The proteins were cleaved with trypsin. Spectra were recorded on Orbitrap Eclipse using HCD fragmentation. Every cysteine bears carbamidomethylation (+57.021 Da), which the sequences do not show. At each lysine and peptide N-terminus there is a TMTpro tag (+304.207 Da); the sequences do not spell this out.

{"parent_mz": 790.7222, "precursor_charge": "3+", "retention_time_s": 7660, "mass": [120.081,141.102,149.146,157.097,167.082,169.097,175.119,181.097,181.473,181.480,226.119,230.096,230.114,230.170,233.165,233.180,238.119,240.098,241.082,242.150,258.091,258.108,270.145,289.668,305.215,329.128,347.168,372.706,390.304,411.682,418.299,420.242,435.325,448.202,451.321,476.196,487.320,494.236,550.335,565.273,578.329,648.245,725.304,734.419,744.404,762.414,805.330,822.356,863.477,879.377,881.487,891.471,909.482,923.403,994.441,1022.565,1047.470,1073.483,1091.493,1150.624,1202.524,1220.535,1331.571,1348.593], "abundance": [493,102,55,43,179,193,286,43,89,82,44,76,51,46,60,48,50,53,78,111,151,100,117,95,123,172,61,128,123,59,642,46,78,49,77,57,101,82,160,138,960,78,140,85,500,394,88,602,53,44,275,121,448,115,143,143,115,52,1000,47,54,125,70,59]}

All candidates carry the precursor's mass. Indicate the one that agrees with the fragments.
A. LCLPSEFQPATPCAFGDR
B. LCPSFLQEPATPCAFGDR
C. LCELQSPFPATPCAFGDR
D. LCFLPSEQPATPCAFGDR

The answer is B.

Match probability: 99%
Explained peaks: [(120.08, "imm(F)"), (141.10, "internal PA-CO"), (169.10, "internal PA"), (175.12, "y1"), (230.10, "internal CP-CO"), (230.11, "internal QE-CO"), (240.10, "internal QE-H2O"), (242.15, "internal LQ"), (258.09, "internal CP"), (258.11, "internal QE"), (270.15, "internal PAT"), (305.22, "whole tag"), (329.13, "internal PCA"), (347.17, "y3"), (390.30, "a1"), (411.68, "y7^2"), (418.30, "b1"), (476.20, "internal PCAF"), (494.24, "y4"), (550.34, "a2"), (565.27, "y5"), (578.33, "b2"), (648.25, "internal PCAFGD"), (725.30, "y6"), (734.42, "a4"), (744.40, "b4-H2O"), (762.41, "b4"), (805.33, "y7-NH3"), (822.36, "y7"), (881.49, "a5"), (891.47, "b5-H2O"), (909.48, "b5"), (923.40, "y8"), (994.44, "y9"), (1022.57, "b6"), (1073.48, "y10-H2O"), (1091.49, "y10"), (1150.62, "b7"), (1202.52, "y11-H2O"), (1220.54, "y11"), (1331.57, "y12-NH3"), (1348.59, "y12")]